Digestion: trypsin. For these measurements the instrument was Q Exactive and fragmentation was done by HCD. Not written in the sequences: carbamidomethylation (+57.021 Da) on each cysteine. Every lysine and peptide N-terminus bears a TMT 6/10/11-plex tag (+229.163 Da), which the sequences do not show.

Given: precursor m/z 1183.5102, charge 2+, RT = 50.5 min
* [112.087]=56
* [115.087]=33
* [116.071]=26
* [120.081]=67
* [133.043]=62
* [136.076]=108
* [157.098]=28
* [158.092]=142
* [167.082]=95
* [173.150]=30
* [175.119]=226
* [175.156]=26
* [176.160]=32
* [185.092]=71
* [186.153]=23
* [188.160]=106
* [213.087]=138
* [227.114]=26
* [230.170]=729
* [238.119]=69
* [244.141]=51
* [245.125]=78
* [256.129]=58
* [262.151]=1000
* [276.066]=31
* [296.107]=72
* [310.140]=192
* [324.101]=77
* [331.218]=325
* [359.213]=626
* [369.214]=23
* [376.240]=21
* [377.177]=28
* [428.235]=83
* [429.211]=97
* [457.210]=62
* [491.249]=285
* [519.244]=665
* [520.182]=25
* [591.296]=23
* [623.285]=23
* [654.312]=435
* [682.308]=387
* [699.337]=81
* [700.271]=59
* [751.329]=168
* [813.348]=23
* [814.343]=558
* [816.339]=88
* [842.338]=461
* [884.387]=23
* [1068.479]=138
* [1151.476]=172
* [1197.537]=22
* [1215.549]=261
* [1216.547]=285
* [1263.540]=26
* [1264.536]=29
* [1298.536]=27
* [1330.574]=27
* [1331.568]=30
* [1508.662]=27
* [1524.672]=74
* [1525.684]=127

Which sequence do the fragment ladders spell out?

The uncharged mass of the precursor at m/z 1183.5102 (2+) is 2365.006 Da.

For the y series, read from the C-terminus and start from water plus a proton (19.018):
y1 175.119: +156.101 = R
y2 262.151: +87.032 = S
y3 377.177: +115.026 = D
y5 700.271: +323.094 = perhaps C(+57.02) + Y (order unknown)
y7 884.387: +184.116 = perhaps A + L/I (order unknown)
y9 1068.479: +184.092 = perhaps P + S (order unknown)
y10 1215.549: +147.070 = F
y11 1330.574: +115.025 = D
y13 1524.672: +194.098 = perhaps G + H, or P + P (order unknown)
From the final y ion to the whole peptide (MH+): 841.34 = unidentified residues

For the b series, read from the N-terminus and start from a proton (1.007):
b1 359.213: +358.206 = E with the terminal +229.16
b2 519.244: +160.031 = C(+57.02)
b3 682.308: +163.064 = Y
b4 842.338: +160.030 = C(+57.02)
b? 1151.476: +309.138 = unidentified residues
b? 1298.536: +147.060 = F

Sequence with mass gaps: ECYC<194.098>DF<184.092><184.116><323.094>DSR.

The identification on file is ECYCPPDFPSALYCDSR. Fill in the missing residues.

194.098 Da is PP, whose residues add up to 194.106.
184.092 Da is PS, whose residues add up to 184.085.
184.116 Da is AL, whose residues add up to 184.121.
323.094 Da is YC[Carbamidomethyl], whose residues add up to 323.094.
Whole peptide: calculated 2365.002 Da, measured 2365.006.

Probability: 0.99
Matched peaks: imm(R-17) (112.087), imm(F) (120.081), imm(C(cam)) (133.043), imm(Y) (136.076), internal PS-28 (157.098), y1-17 (158.092), internal PS-18 (167.082), y1 (175.119), internal PS (185.092), internal PD (213.087), cleaved tag (230.170), internal PSA-18 (238.119), y2-18 (244.141), y2-17 (245.125), internal PSA (256.129), y2 (262.151), internal CD (276.066), internal CY-28 (296.107), internal PPD (310.140), internal CY (324.101), a1 (331.218), b1 (359.213), internal PSAL (369.214), y3 (377.177), internal PPDF (457.210), a2 (491.249), b2 (519.244), y4-17 (520.182), a3 (654.312), b3 (682.308), y5 (700.271), a4 (814.343), b4 (842.338), y7 (884.387), y9 (1068.479), b7 (1151.476), y10-18 (1197.537), y10 (1215.549), y10 isotope (1216.547), b8 (1298.536), y11 (1330.574), y11 isotope (1331.568), y13 (1524.672), y13 isotope (1525.684)